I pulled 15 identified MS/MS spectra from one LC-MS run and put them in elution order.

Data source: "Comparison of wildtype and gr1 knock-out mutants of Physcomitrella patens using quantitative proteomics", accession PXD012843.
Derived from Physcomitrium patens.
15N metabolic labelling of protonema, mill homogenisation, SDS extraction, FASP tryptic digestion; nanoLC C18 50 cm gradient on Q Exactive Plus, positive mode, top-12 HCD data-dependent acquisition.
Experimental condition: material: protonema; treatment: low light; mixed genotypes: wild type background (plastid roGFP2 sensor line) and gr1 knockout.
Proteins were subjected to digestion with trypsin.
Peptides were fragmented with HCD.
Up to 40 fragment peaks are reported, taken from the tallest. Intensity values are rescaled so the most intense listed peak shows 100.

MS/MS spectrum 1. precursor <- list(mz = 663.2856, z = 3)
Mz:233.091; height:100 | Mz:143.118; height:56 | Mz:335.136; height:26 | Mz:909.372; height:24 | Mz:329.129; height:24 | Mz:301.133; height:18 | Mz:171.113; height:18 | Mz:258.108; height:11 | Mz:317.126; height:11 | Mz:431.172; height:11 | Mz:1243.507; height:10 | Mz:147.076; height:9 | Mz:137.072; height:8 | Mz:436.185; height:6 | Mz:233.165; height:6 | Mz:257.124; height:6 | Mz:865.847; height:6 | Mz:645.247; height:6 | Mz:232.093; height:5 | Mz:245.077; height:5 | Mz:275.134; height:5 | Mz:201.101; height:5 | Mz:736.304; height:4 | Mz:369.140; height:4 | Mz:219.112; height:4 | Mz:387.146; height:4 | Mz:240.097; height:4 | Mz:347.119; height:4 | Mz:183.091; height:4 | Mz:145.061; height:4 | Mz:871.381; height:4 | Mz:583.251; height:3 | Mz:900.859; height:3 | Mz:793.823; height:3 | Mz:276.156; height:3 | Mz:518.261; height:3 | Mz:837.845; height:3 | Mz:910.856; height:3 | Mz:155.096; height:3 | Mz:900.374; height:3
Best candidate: AVSGSDEVDEQC[+57.0215]KFC[+57.0215]EK [very high]
Labelled peaks: 143.118 [a2]; 909.372 [y15++]; 171.113 [b2]; 1243.507 [y9]; 436.185 [y3]; 865.847 [y14++]; 232.093 [internal SGS]; 736.304 [y11++]; 347.119 [internal SGSD]; 871.381 [y6]; 583.251 [y4]; 900.859 [y15-NH3++]; 793.823 [y12++]; 276.156 [y2]; 900.374 [y15-H2O++]

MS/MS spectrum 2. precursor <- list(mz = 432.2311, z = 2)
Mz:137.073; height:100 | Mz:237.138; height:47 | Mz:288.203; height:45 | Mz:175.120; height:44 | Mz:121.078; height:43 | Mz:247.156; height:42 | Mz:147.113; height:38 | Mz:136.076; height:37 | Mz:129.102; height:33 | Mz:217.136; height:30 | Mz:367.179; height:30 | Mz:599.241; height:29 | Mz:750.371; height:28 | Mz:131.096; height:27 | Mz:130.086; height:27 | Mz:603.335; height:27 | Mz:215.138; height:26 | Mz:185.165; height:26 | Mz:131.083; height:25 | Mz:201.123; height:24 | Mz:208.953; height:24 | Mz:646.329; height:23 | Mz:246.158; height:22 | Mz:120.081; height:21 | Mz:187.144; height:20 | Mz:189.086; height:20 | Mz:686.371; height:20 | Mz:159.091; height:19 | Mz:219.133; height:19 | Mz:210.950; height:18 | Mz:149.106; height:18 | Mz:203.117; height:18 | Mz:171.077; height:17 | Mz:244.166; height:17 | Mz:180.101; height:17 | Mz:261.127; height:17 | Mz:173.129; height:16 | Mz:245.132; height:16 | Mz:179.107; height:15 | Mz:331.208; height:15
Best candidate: LM[+15.9949]EDVLK [high]
Labelled peaks: 147.113 [y1]; 129.102 [y1-H2O]; 367.179 [y6-NH3++]; 750.371 [y6]; 130.086 [y1-NH3]; 603.335 [y5]; 686.371 [y6-CH4SO]; 261.127 [b2]

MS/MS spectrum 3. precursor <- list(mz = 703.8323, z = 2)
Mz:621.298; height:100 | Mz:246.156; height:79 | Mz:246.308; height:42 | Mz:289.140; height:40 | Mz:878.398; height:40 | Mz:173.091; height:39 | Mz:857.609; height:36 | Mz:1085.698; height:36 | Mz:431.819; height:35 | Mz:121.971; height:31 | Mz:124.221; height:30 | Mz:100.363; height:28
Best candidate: ATEGGLEQPYDAR [high]
Labelled peaks: 621.298 [y5]; 246.156 [y2]; 878.398 [y7]; 173.091 [b2]

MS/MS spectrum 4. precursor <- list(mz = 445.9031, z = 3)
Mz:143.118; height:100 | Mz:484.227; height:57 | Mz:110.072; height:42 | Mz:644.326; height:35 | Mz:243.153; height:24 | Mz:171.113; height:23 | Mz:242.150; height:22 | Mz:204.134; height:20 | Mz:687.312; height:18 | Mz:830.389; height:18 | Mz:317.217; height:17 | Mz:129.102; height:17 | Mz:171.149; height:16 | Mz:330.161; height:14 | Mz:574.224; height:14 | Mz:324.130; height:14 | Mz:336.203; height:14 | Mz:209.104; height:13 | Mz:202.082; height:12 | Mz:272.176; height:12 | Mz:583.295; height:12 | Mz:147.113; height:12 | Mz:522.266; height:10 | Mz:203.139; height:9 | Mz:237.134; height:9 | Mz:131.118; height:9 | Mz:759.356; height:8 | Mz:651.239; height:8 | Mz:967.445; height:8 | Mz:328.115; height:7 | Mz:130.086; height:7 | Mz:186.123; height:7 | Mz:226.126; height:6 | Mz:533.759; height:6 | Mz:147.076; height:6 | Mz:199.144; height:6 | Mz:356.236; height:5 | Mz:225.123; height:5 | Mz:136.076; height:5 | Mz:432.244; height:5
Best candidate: AVVVHADPDDLGK [very high]
Labelled peaks: 143.118 [a2]; 484.227 [y9++]; 110.072 [imm H]; 644.326 [y6]; 171.113 [b2]; 204.134 [y2]; 830.389 [y8]; 317.217 [y3]; 129.102 [y1-H2O]; 171.149 [internal VV-CO]; 324.130 [internal HAD]; 336.203 [internal VVH]; 209.104 [internal HA]; 583.295 [y11++]; 147.113 [y1]; 237.134 [internal VH]; 759.356 [y7]; 967.445 [y9]; 328.115 [internal DPD]; 130.086 [y1-NH3]; 186.123 [y2-H2O]; 533.759 [y10++]; 199.144 [internal VV]; 432.244 [y4]

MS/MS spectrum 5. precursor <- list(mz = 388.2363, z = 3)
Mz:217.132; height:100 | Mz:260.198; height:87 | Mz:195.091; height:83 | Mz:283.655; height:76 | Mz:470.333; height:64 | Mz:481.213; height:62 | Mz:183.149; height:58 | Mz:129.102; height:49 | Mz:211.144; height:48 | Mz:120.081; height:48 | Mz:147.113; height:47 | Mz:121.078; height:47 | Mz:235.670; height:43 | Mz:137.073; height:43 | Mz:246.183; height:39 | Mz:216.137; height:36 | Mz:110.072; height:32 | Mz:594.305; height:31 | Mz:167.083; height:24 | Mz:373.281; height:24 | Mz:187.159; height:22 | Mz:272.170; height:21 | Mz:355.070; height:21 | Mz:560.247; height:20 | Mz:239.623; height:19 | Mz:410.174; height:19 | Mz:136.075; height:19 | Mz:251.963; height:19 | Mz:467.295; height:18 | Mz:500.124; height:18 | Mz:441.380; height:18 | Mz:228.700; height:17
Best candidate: SGQHAIVPILK [very high]
Labelled peaks: 260.198 [y2]; 470.333 [y4]; 481.213 [b5]; 129.102 [y1-H2O]; 147.113 [y1]; 235.670 [y4++]; 110.072 [imm H]; 594.305 [b6]; 373.281 [y3]; 410.174 [b4]

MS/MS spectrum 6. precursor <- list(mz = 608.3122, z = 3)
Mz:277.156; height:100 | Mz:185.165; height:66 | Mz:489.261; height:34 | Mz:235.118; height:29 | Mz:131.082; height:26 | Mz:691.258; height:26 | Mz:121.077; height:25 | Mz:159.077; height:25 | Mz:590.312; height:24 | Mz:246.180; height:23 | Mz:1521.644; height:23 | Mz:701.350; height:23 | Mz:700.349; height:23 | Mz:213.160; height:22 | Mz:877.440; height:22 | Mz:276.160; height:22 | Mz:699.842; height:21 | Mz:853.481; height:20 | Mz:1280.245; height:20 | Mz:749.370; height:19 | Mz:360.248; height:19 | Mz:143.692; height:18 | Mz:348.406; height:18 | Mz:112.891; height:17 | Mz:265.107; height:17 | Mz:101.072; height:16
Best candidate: IVDPHTVDVEQTGGEVK [high]
Labelled peaks: 185.165 [a2]; 489.261 [y5]; 590.312 [y6]; 246.180 [y2]; 701.350 [y7-NH3]; 700.349 [y7-H2O]; 213.160 [b2]; 877.440 [b8]; 699.842 [y13++]; 101.072 [imm Q]

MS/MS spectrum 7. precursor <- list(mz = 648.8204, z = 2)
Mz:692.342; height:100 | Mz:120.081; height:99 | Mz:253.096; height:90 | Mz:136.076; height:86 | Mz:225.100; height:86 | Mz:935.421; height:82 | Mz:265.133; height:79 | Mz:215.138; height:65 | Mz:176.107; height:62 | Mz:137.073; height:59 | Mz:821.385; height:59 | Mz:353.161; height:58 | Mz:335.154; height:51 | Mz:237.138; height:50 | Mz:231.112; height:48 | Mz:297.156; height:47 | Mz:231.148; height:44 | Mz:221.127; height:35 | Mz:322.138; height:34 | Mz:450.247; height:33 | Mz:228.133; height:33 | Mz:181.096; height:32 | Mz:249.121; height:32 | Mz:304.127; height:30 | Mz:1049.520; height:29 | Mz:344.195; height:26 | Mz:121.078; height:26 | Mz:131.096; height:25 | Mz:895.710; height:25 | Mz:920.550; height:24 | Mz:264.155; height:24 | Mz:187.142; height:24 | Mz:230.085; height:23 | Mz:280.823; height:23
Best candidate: FTLNEGNAGAFR [high]
Labelled peaks: 692.342 [y7]; 120.081 [imm F]; 935.421 [y9]; 821.385 [y8]; 231.112 [b2-H2O]; 221.127 [a2]; 450.247 [y4]; 249.121 [b2]; 344.195 [b3-H2O]

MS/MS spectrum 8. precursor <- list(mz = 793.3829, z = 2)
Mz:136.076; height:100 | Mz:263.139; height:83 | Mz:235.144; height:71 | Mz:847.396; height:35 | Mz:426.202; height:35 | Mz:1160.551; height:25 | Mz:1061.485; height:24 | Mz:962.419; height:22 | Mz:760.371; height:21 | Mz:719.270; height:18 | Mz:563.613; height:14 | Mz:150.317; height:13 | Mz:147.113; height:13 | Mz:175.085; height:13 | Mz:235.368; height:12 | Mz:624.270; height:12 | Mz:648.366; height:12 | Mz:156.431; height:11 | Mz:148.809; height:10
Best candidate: VYYVVDSPTNDWK [very high]
Labelled peaks: 136.076 [imm Y]; 263.139 [b2]; 235.144 [a2]; 847.396 [y7]; 426.202 [b3]; 1160.551 [y10]; 1061.485 [y9]; 962.419 [y8]; 760.371 [y6]; 147.113 [y1]

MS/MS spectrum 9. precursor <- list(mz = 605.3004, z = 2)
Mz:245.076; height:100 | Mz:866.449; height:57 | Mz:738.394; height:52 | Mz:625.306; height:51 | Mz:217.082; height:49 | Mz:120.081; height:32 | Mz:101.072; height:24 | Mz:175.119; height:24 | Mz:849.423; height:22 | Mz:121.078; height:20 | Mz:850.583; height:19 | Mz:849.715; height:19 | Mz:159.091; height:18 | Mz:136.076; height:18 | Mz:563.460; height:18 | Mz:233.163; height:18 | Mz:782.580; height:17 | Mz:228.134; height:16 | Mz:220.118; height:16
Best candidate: DEVQIYTWR [very high]
Labelled peaks: 245.076 [b2]; 866.449 [y6]; 738.394 [y5]; 625.306 [y4]; 217.082 [a2]; 101.072 [imm Q]; 175.119 [y1]; 849.423 [y6-NH3]; 159.091 [imm W]; 136.076 [imm Y]; 228.134 [internal VQ]

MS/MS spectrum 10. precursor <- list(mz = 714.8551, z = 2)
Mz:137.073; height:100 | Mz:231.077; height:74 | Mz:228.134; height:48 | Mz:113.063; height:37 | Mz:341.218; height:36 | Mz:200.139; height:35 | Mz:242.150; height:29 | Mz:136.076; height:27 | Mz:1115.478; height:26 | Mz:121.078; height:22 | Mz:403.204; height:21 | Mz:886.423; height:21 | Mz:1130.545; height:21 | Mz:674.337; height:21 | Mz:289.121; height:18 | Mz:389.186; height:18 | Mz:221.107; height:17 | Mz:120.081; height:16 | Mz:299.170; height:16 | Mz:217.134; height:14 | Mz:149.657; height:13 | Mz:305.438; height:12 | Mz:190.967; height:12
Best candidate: NIAPFPDPVDESK [high]
Labelled peaks: 228.134 [b2]; 200.139 [a2]; 886.423 [y8]; 1130.545 [y10]; 674.337 [y6]; 120.081 [imm F]; 299.170 [b3]

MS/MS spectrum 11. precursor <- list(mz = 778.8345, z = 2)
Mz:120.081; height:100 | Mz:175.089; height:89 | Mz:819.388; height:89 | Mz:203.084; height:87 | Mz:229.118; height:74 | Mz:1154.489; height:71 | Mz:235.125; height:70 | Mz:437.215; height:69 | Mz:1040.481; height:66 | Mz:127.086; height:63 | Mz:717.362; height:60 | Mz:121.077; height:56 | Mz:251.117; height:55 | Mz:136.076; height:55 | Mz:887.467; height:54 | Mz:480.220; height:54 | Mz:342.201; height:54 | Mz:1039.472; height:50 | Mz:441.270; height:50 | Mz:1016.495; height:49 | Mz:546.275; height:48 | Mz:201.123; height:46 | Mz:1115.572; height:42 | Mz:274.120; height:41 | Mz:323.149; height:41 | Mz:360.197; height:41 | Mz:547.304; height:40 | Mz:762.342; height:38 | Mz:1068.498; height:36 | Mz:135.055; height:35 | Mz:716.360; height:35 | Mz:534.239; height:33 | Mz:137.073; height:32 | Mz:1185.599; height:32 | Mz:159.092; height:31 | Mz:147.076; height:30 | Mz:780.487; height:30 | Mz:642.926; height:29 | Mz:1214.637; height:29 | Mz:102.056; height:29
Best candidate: AMAEDGYSWWANR [very high]
Labelled peaks: 175.089 [a2]; 819.388 [y6]; 203.084 [b2]; 1154.489 [y9]; 136.076 [imm Y]; 1039.472 [y8]; 546.275 [y4]; 274.120 [b3]; 360.197 [y3]; 159.092 [imm W]; 102.056 [imm E]

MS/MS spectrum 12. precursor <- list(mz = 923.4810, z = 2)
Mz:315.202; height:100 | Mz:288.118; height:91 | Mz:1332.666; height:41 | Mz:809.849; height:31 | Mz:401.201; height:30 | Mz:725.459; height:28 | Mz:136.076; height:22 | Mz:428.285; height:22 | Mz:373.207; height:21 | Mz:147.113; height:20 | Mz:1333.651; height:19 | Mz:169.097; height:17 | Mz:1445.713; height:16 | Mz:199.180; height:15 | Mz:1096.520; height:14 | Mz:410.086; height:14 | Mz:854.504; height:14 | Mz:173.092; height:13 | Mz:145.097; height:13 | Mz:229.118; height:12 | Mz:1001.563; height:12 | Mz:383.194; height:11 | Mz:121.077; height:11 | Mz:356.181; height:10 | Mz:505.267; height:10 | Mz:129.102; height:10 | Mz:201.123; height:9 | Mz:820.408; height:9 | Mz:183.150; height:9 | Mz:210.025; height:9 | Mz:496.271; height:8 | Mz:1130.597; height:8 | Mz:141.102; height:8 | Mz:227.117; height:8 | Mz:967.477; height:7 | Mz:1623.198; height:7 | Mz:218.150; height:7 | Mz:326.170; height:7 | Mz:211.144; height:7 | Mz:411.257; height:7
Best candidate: TADLLSDEFEPTVIPAK [very high]
Labelled peaks: 315.202 [y3]; 288.118 [b3]; 1332.666 [y12]; 401.201 [b4]; 725.459 [y7]; 428.285 [y4]; 373.207 [a4]; 147.113 [y1]; 169.097 [internal PA]; 854.504 [y8]; 173.092 [b2]; 145.097 [a2]; 229.118 [internal DL]; 1001.563 [y9]; 383.194 [b4-H2O]; 129.102 [y1-H2O]; 201.123 [y2-NH3]; 183.150 [internal IP-CO]; 496.271 [b5-H2O]; 1130.597 [y10]; 141.102 [internal PA-CO]; 218.150 [y2]; 211.144 [internal IP]; 411.257 [y4-NH3]

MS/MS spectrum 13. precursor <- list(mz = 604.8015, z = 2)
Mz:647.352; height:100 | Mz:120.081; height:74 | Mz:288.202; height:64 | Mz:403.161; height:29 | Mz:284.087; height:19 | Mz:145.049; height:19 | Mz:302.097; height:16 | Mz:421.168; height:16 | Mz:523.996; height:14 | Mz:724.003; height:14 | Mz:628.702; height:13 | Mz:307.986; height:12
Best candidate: EGDFLPFDLR [high]
Labelled peaks: 647.352 [y5]; 120.081 [imm F]; 288.202 [y2]; 284.087 [b3-H2O]; 302.097 [b3]

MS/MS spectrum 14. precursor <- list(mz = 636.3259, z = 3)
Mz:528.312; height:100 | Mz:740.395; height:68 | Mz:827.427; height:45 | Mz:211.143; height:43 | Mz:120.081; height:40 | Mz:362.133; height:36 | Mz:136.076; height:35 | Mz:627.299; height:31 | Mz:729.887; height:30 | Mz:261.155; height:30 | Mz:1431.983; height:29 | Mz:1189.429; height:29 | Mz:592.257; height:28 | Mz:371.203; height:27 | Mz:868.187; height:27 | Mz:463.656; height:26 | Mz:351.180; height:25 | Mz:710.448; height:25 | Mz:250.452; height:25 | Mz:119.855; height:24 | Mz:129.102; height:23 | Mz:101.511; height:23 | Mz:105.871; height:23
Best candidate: YSEMVFPILSPDPAVNK [high]
Labelled peaks: 528.312 [y5]; 740.395 [y7]; 827.427 [y8]; 211.143 [internal PI]; 120.081 [imm F]; 362.133 [b3-H2O]; 136.076 [imm Y]; 261.155 [y2]; 129.102 [y1-H2O]

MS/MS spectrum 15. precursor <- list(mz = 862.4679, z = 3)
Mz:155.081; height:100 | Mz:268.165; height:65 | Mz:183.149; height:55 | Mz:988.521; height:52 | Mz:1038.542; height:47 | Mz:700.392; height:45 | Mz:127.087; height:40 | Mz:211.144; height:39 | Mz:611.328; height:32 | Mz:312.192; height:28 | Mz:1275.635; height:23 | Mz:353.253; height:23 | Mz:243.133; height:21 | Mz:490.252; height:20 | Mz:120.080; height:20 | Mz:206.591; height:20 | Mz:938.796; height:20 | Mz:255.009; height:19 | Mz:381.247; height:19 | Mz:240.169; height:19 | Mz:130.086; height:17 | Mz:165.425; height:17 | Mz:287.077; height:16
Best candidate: GPLLETPIVSEEGLEALHPIDLDK [high]
Labelled peaks: 155.081 [b2]; 268.165 [b3]; 183.149 [internal PL-CO]; 1038.542 [y19++]; 700.392 [y6]; 127.087 [a2]; 211.144 [internal PL]; 611.328 [b6]; 312.192 [internal TPI]; 353.253 [a4]; 243.133 [internal LE]; 490.252 [y4]; 381.247 [b4]; 240.169 [a3]; 130.086 [y1-NH3]